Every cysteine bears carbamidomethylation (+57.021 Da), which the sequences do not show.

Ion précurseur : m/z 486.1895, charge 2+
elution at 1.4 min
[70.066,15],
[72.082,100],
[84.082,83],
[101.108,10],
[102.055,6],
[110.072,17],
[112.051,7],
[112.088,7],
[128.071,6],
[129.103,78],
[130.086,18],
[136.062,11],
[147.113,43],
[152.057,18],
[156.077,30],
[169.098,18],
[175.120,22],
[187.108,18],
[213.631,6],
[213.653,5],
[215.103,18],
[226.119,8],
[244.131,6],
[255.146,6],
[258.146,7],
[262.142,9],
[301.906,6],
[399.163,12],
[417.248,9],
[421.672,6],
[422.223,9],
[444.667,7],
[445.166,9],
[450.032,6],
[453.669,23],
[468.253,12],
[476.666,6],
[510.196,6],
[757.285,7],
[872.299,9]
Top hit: VDNDENEH, 65%
Precursor neutral mass: 970.364 Da
Identified fragments: 156.077: y1, 399.163: y3, 757.285: y6, 872.299: y7, 215.103: b2, 510.196: y4-H2O, 187.108: a2, 72.082: imm. V, 102.055: imm. E, 110.072: imm. H

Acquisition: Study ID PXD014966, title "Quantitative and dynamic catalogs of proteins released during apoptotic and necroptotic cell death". Sample from Homo sapiens. Sample conditions: time: 1 h; method: label-free. Digestion of the proteins employed trypsin. The data were collected using HCD fragmentation.